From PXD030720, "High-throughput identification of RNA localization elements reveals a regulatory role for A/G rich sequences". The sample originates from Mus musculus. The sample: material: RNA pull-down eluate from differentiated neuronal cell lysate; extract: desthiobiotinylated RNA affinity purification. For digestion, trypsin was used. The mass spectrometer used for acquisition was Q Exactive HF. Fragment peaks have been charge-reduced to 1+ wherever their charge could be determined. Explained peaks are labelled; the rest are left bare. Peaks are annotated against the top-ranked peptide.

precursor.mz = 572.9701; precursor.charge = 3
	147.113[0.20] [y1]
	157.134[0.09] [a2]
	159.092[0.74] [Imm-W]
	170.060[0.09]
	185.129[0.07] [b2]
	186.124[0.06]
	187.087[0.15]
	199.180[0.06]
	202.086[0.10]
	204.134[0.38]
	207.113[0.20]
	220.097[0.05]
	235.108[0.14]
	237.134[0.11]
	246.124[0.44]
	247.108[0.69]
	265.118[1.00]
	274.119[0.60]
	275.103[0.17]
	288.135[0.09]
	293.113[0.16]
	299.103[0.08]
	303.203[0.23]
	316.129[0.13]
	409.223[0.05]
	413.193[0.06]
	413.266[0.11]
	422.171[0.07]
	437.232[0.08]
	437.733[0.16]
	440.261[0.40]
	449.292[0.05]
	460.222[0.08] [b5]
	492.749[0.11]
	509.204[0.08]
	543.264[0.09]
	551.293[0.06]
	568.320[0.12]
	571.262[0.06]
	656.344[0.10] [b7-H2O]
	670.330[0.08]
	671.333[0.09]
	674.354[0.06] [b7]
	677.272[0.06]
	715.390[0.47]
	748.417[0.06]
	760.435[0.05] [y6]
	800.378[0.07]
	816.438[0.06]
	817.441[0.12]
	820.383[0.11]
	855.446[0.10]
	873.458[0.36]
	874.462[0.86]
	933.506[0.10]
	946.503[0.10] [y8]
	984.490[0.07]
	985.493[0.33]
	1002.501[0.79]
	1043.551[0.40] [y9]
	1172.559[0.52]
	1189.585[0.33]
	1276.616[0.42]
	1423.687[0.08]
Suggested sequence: LAGM[Oxidation]ALTPADWQTVVK [0.90]
PTMs: oxidation on M4
Chemical formula: C77H125N19O23S
Mass error: -1.8 ppm
Intensity explained: 14%
Measured neutral mass: 1715.888 Da